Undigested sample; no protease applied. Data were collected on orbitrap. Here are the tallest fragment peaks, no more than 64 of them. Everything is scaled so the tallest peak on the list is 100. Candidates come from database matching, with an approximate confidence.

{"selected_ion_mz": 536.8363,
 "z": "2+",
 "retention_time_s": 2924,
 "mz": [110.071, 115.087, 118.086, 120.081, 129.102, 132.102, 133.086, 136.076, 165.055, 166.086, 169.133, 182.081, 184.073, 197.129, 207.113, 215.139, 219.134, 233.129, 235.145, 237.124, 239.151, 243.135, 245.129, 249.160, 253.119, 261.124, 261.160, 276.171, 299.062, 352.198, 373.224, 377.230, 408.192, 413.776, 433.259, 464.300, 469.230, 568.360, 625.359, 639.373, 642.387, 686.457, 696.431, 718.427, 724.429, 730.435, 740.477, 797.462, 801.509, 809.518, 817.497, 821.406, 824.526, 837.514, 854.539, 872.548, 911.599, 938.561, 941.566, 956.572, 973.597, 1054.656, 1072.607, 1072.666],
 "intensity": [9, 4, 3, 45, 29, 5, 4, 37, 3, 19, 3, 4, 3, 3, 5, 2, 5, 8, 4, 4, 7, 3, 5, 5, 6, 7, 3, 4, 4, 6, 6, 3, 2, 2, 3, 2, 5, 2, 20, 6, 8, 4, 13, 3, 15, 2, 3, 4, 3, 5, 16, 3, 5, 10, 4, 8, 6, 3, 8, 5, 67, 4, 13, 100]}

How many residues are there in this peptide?
The peptide has 9 residues.

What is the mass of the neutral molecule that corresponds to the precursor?
(m/z − 1.00728) × 2 = 1071.658 Da.

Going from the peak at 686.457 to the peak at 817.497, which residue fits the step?
Here the gap is 131.040, a match for methionine (M) with its residue mass of 131.040.

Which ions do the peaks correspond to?
precursor (1072.666) | y8 (973.597) | b5-NH3 (625.359) | y7 (817.497) | b6-NH3 (724.429) | b7-NH3 (837.514) | b5 (642.387) | b2-NH3 (239.151) | y8-NH3 (956.572) | y2 (219.134) | y6 (686.457) | b7 (854.539) | y1 (118.086) | b8-NH3 (938.561)

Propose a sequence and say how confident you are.
VRMVRVLTV, 99%

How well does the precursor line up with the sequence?
Theoretical m/z = 536.8366, thus error = -0.6 ppm.